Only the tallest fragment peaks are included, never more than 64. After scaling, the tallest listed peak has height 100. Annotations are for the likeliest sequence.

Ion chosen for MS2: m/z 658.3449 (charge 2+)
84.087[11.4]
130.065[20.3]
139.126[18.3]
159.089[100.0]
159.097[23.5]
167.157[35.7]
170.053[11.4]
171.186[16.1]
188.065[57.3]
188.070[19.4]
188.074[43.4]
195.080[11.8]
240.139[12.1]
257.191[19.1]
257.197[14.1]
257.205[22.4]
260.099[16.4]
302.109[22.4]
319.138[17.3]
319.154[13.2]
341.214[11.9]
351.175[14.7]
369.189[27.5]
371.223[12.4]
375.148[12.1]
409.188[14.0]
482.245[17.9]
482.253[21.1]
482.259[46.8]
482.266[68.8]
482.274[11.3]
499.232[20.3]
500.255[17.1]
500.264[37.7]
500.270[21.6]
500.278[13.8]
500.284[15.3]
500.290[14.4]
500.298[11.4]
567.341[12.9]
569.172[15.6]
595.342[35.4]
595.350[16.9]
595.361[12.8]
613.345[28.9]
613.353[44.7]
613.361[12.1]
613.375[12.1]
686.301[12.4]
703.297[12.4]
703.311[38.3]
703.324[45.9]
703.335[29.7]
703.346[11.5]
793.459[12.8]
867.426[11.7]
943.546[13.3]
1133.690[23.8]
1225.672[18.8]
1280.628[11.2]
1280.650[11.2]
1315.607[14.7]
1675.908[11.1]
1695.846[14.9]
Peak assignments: 319.138 y2 +NW | 703.324 y5 +PTW | 500.270 b4 | 613.353 b5 +I | 302.109 y2-NH3 | 686.301 y5-NH3 | 482.259 b4-H2O | 595.342 b5-H2O | 793.459 b7-H2O | 499.232 internal PTWN | 159.089 imm. W
Top candidate: EEKLIPTWNW
Estimated confidence: very likely, 90%
Mods: none
Formula: C63H90N14O17
Calculated mass: 1314.6608 Da
Intensity explained: 27%
Cleavages seen: 3 of 9
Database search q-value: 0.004
Species: Homo sapiens
Measured neutral mass: 1314.675 Da

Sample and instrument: Sample organism: Homo sapiens. Sample details: strain: LCL 721.220; material: B-lymphoblast cell line; genotype: HLA-B*44:02 with tapasin; extract: MHC class I immunoaffinity purified peptides, acid eluted; fraction: 6. Data were acquired on peptides that had not been treated with a protease. The measurements were made on TripleTOF 5600.